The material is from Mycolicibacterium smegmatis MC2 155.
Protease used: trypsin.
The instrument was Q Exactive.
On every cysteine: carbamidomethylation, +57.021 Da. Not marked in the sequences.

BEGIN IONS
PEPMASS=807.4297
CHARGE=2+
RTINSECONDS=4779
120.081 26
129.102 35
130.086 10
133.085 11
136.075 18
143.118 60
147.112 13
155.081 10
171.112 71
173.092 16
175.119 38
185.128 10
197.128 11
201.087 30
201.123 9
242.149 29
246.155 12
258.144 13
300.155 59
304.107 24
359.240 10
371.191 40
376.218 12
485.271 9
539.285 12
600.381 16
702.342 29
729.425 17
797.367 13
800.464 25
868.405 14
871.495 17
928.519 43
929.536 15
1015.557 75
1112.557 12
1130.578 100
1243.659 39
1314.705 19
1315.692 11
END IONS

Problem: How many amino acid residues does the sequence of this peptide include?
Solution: The peptide has 16 residues.

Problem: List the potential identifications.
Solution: AVEAIDSGAAEQLLAR - confident, 99%

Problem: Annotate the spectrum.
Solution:
143.118	a(2)
171.112	b(2)
173.092	EA-CO internal
175.119	y(1)
185.128	AI internal
201.087	EA internal
242.149	QL internal
246.155	y(2)
300.155	b(3)
359.240	y(3)
371.191	b(4)
600.381	y(5)
729.425	y(6)
800.464	y(7)
871.495	y(8)
928.519	y(9)
1015.557	y(10)
1112.557	y(11)-H2O
1130.578	y(11)
1243.659	y(12)
1314.705	y(13)